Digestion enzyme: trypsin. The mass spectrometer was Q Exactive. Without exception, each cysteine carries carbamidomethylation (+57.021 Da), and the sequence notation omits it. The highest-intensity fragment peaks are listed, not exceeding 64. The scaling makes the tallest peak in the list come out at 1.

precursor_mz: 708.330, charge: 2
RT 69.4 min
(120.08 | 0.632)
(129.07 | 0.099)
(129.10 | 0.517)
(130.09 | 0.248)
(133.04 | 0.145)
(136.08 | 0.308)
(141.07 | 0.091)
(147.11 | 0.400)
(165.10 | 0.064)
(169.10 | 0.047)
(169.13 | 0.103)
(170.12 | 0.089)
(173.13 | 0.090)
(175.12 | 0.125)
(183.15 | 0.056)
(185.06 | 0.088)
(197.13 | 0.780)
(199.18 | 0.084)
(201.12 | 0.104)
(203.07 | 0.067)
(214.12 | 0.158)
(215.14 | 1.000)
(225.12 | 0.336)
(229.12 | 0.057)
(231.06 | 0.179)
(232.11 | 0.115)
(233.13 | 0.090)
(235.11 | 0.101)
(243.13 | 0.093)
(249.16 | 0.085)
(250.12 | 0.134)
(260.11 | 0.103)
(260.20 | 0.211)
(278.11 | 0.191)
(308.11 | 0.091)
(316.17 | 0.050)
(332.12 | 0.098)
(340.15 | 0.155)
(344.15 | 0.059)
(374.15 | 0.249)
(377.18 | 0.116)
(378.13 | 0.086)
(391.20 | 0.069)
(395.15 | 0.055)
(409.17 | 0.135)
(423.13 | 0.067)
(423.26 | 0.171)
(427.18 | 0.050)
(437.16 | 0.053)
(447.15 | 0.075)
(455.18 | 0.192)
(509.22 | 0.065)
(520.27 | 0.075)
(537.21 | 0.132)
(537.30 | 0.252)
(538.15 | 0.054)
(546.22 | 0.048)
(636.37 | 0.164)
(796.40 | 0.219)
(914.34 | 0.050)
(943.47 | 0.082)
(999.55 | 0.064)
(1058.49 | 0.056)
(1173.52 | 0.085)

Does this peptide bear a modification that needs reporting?
No reportable modification.

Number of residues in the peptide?
Peptide length = 11 residues.

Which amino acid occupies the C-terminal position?
Lysine, i.e. K.

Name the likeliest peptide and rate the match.
ELDDFCVNYIK 99%

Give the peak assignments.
{"y1 +K": 147.11, "y2 +I": 260.20, "y3 +Y": 423.26, "y4 +N": 537.30, "y5 +V": 636.37, "y6 +C": 796.40, "y7 +F": 943.47, "y8 +D": 1058.49, "y9 +D": 1173.52, "b2 +EL": 243.13, "y1-H2O": 129.10, "y1-NH3": 130.09, "y4-NH3": 520.27, "b2-H2O": 225.12, "b3-H2O": 340.15, "b4-H2O": 455.18, "a2": 215.14, "int LD-CO": 201.12, "int DD-CO": 203.07, "int VN": 214.12, "int LD": 229.12, "int DD": 231.06, "int CV-CO": 232.11, "int NY-CO": 250.12, "int CV": 260.11, "int NY": 278.11, "int FC": 308.11, "int LDD": 344.15, "int CVN": 374.15, "int VNY": 377.18, "int DDF": 378.13, "int DFC": 423.13, "int CVNY": 537.21, "immonium F": 120.08, "immonium C(cam)": 133.04, "immonium Y": 136.08}

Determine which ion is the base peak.
m/z 215.14 is due to a2, that is, the first 2 residues (EL), charge 1+, minus CO.

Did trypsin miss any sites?
Count: 0.

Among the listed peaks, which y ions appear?
y1, y2, y3, y4, y5, y6, y7, y8 and y9.